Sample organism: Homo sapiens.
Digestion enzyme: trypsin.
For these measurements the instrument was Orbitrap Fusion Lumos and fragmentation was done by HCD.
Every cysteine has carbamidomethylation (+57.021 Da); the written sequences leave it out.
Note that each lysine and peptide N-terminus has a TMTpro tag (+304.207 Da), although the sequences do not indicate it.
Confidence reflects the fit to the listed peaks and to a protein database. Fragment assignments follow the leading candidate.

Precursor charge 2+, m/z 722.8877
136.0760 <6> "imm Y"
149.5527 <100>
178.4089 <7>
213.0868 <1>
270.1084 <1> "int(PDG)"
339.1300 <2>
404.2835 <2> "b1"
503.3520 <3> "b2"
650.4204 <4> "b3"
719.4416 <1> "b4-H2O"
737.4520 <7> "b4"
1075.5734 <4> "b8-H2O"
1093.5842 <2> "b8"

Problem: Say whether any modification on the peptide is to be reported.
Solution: The answer is no.

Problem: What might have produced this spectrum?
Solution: VVFSPDGSYVA (prob. 0.99)

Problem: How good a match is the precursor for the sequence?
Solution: m/z calculated: 722.8858. Resulting error: +2.6 ppm.

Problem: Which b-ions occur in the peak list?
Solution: b1, b2, b3, b4 and b8.

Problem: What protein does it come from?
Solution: Autophagy-related protein 16-1 (ATG16L1, Q676U5), residues 540 to 550.

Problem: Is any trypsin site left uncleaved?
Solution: Count: 0.